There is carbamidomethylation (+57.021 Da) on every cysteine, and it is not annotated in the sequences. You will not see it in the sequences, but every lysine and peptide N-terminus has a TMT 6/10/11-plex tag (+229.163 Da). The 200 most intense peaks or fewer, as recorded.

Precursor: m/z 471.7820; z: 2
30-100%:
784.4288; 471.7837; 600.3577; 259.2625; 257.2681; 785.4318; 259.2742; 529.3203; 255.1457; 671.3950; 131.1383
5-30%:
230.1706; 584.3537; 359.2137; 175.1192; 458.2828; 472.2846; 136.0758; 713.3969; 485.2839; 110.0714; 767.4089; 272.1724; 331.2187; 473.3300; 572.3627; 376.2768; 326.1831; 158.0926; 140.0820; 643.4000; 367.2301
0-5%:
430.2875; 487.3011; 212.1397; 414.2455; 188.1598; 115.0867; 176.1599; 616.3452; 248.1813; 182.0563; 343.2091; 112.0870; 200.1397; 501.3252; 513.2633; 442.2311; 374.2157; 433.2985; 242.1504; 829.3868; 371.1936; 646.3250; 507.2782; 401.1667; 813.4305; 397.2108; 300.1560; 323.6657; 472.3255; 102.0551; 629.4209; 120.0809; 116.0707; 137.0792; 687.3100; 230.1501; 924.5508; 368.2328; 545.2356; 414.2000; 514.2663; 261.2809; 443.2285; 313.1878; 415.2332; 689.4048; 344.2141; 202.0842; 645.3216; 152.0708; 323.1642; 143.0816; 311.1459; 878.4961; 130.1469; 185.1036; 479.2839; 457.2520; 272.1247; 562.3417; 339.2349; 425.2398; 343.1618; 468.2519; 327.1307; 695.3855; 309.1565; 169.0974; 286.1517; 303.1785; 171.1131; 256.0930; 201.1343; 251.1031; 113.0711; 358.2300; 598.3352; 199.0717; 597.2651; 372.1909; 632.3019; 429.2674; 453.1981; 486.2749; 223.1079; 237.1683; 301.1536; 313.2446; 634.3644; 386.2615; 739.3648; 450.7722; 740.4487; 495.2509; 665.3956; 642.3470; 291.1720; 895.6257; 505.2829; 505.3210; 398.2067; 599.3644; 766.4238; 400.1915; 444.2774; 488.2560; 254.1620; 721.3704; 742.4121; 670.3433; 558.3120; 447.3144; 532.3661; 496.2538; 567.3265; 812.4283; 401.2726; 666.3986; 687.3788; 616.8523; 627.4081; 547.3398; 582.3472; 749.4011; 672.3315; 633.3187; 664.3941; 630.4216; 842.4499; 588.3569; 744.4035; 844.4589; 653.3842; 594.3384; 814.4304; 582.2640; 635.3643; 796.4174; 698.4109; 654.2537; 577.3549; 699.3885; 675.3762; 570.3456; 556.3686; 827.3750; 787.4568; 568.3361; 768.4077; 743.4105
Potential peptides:
  EVAAAPR | very strong
Modified residues: only the fixed ones
Calculated mass: 941.5497 Da
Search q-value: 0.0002
Annotated peaks:
parent++: 471.7837
b(4): 600.3577
b(3): 529.3203
y(2)-NH3: 255.1457
b(5): 671.3950
reporter ion: 131.1383
intact tag: 230.1706
y(6): 584.3537
b(1): 359.2137
y(1): 175.1192
b(2): 458.2828
parent++ 13C: 472.2846
y(5): 485.2839
y(2): 272.1724
a(1): 331.2187
a(4): 572.3627
y(3)-NH3: 326.1831
y(1)-NH3: 158.0926
a(5): 643.4000
a(2): 430.2875
y(4): 414.2455
internal AA-CO: 115.0867
y(3): 343.2091
imm(R-NH3): 112.0870
a(3): 501.3252
internal VAA: 242.1504
imm(E): 102.0551
internal VAAA: 313.1878
y(3) 13C: 344.2141
internal AA: 143.0816
reporter ion: 130.1469
internal AP: 169.0974
internal VA: 171.1131
y(2)-H2O: 254.1620
y(6)-NH3: 567.3265
b(4)-H2O: 582.3472
b(5)-H2O: 653.3842

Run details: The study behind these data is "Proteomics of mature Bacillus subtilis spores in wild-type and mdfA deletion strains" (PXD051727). Source organism: Bacillus subtilis PY79. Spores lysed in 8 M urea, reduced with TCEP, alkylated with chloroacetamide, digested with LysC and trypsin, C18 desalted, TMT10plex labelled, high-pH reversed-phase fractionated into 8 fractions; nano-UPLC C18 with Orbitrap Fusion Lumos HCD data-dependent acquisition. Recorded for this sample: strain: PY79; material: mature spores; extract: high pH reversed-phase peptide fraction; fraction: 1. Cleaved with trypsin.